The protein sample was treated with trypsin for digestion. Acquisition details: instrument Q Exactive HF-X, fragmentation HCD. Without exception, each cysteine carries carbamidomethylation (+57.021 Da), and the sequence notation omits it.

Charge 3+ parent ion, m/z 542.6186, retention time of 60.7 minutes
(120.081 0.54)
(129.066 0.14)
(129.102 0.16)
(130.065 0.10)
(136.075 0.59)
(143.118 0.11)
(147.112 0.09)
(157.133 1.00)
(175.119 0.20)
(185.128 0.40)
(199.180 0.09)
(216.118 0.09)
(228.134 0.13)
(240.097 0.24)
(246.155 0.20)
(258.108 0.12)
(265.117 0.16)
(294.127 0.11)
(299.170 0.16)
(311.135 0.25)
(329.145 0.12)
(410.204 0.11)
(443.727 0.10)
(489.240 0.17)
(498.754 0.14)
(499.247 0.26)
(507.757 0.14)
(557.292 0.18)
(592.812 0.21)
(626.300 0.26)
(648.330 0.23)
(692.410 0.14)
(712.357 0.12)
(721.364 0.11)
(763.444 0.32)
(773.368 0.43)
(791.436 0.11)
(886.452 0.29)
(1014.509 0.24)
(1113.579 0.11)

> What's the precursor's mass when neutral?
From (m/z − 1.00728) × 3 we get 1624.834 Da.

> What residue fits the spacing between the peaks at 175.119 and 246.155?
The difference is 71.036, which corresponds to alanine (A), residue mass 71.037.

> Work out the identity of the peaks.
imm F	120.081
a2	157.133
y1	175.119
b2	185.128
internal VQ	228.134
internal EQ-18	240.097
y2	246.155
internal EQ	258.108
internal QAV	299.170
internal EQA-18	311.135
internal EQA	329.145
y7^2	443.727
y4	489.240
y8-18^2	498.754
y8-17^2	499.247
y8^2	507.757
y9^2	557.292
y10^2	592.812
y5	626.300
y11-17^2	648.330
y12-18^2	712.357
y12^2	721.364
y6	773.368
y7	886.452
y8	1014.509
y9	1113.579

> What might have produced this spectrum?
ALEQAVQIFHNEAR 99%

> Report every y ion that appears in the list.
y1, y2, y4, y5, y6, y7, y8, y9, y10 and y12.

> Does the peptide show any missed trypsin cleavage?
Missed sites: 0.

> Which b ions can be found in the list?
b2.

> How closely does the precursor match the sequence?
The m/z calculates to 542.6180, so the error is +1.1 ppm.